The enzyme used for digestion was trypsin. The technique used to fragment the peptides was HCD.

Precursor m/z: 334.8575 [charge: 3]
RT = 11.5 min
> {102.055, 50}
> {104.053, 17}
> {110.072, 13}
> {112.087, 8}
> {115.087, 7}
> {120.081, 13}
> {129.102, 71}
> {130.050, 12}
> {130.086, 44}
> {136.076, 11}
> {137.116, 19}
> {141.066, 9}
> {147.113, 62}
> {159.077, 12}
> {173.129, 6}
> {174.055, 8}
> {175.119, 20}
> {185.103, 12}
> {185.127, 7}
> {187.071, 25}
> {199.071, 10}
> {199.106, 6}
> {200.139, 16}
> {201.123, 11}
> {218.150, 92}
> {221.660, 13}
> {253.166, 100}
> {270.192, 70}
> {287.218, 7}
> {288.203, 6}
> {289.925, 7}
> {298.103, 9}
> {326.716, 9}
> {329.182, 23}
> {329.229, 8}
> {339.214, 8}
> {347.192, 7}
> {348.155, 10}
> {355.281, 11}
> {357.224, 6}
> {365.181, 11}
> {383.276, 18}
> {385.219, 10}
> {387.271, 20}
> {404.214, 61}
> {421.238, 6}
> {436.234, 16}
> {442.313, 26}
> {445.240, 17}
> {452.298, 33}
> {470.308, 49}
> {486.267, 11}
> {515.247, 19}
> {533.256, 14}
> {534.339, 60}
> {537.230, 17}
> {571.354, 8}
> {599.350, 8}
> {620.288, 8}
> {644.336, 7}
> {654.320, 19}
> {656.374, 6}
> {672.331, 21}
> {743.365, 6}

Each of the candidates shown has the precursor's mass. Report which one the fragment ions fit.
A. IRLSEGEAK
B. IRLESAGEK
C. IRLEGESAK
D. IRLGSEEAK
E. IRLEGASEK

A = IRLSEGEAK.

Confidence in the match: very strong, 99%
Peak identities: b2-17 = 253.166, y2 = 218.150, y1-18 = 129.102, b2 = 270.192, y1 = 147.113, y4 = 404.214, imm. E = 102.055, b4 = 470.308, y1-17 = 130.086, b4-18 = 452.298, a4 = 442.313, internal-EG = 187.071, precursor-17^3+ = 329.182, y5-18 = 515.247, b3 = 383.276, y8^2+ = 445.240, y8-18^2+ = 436.234, y2-18 = 200.139, y5 = 533.256, internal-EG-28 = 159.077, a3 = 355.281, internal-RLSE = 486.267, y2-17 = 201.123, imm. R-17 = 112.087, internal-RLS-18 = 339.214, b5 = 599.350, y6 = 620.288, a5 = 571.354, y3 = 347.192, internal-RLS = 357.224, b6 = 656.374